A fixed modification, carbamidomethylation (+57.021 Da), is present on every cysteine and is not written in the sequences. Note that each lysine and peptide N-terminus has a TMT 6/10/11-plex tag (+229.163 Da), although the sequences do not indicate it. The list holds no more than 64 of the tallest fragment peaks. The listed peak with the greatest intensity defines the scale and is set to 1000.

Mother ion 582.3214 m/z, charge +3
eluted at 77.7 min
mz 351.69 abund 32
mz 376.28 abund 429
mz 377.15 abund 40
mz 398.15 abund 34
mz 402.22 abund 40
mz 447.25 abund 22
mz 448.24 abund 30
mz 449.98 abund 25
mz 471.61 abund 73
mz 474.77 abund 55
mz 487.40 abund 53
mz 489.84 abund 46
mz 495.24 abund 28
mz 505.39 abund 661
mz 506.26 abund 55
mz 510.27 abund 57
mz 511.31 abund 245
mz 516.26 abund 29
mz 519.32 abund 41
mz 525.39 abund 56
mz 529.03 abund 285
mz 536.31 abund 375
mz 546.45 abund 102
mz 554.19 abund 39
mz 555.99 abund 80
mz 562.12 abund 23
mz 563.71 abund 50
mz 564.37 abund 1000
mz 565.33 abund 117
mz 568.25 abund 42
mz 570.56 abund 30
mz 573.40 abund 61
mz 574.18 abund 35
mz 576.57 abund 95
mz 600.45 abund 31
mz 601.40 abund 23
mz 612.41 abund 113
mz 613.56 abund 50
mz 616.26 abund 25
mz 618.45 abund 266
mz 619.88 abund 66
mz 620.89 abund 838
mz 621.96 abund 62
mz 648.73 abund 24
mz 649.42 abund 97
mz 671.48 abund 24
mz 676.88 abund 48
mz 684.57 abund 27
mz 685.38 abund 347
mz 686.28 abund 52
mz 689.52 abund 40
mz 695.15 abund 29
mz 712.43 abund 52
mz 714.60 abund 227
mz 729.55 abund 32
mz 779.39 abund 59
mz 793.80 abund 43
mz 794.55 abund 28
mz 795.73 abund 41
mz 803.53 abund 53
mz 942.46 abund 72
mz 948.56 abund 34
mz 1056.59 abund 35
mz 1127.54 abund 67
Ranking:
1. EAVSYYNALEK [99%]
Calculated monoisotopic mass: 1743.9449 Da | Explained intensity: 65% | Cleavages seen: 7 of 10 | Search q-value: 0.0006 | Source protein: Protein Spindly (SPDL1, Q96EA4) | Taxon: Homo sapiens
Assignments: 376.28 [y1]; 505.39 [y2]; 618.45 [y3]; 689.52 [y4]; 803.53 [y5]; 616.26 [b4]; 779.39 [b5]; 942.46 [b6]; 1056.59 [b7]; 529.03 [b7++]; 1127.54 [b8]; 564.37 [b8++]; 620.89 [b9++]; 685.38 [b10++]; 649.42 [y9-H2O++]; 511.31 [b3-H2O]; 576.57 [precursor-H2O+++]; 377.15 [y1 M+1]; 506.26 [y2 M+1]

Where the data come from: Source organism: Homo sapiens. The sample: fraction: 2. Protease for the digest: trypsin. The measurements used Orbitrap Fusion Lumos as the mass spectrometer and CID for fragmentation. Fragment masses are of low resolution, good to about 0.5 m/z.